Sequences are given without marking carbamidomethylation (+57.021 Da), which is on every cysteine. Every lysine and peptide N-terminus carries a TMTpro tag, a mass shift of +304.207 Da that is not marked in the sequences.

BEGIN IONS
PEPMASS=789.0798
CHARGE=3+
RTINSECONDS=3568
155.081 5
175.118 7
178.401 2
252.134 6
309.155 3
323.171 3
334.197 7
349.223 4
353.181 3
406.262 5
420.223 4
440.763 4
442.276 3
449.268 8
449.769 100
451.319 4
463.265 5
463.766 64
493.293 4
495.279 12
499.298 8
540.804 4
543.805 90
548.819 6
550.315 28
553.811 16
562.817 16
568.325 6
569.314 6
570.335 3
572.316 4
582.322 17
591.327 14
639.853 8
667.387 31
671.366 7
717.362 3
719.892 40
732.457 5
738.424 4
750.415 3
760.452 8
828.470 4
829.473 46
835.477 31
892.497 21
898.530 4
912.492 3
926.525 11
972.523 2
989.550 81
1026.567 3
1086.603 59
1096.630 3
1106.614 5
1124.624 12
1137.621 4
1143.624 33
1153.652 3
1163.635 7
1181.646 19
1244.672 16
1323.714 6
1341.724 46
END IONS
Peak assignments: 175.118: y1; 442.276: y4; 499.298: y5; 570.335: y6; 667.387: y7; 334.197: y7++; 738.424: y8; 835.477: y9; 892.497: y10; 989.550: y11; 495.279: y11++; 1086.603: y12; 543.805: y12++; 1143.624: y13; 572.316: y13++; 1244.672: y14; 1341.724: y15; 671.366: y15++; 719.892: y16++; 406.262: b1; 493.293: b2; 550.315: b3; 760.452: b5; 972.523: y11-NH3; 1323.714: y15-H2O; 829.473: b6-H3PO4; 926.525: b7-H3PO4; 1124.624: b9-H3PO4; 1181.646: b10-H3PO4; 732.457: a5; 155.081: internal GP; 252.134: internal GPP; 309.155: internal GPPG; 323.171: internal PGPA; 353.181: internal PPTG; 420.223: internal PPGPA
Leading candidate: TSGPLS(ph)PPTGPPGPAPAGPAVR (0.99)
Formula: C96[13C]7H167N26[15N]2O33P
Precursor error: +0.5 ppm
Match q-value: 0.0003
Species: Homo sapiens
Order not fixed by the main ion series: P4-L5, P19-V21

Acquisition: Taxonomy: Homo sapiens. Sample conditions: extract: phosphopeptide enrichment (Fe-NTA). The digesting enzyme was trypsin. Acquisition: HCD on Orbitrap Fusion Lumos.